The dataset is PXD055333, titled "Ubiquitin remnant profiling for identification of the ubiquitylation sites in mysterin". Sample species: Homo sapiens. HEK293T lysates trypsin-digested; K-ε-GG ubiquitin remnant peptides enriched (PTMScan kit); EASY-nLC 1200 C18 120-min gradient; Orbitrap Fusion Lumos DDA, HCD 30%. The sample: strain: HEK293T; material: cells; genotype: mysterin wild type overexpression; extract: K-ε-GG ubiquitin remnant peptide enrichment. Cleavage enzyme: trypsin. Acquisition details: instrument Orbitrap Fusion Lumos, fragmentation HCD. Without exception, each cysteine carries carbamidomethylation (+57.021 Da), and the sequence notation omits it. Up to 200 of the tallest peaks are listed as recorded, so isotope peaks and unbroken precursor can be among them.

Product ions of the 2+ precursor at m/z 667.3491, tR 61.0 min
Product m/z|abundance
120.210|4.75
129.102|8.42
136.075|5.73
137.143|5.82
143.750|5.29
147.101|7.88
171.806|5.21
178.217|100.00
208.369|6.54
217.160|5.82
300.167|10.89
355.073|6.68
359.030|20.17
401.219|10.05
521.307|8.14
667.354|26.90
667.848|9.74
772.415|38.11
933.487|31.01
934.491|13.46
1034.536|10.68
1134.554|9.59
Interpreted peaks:
y5 521.307
y8 +PWE 933.487
y9 +T 1034.536
b2 +K(+114.04)G 300.167
b3 +T 401.219
y1-H2O 129.102
prec 2+ 667.354
y8 isotope 934.491
Potential peptides:
- K(+114.04)GTPWEGGLFK 90%
Calculated monoisotopic mass: 1332.6826 Da
Backbone bonds with an ion: 3 of 10
Species: Homo sapiens
Neutral mass: 1332.684 Da
Order taken from the database: K1-G2, P4-E6, G7-K11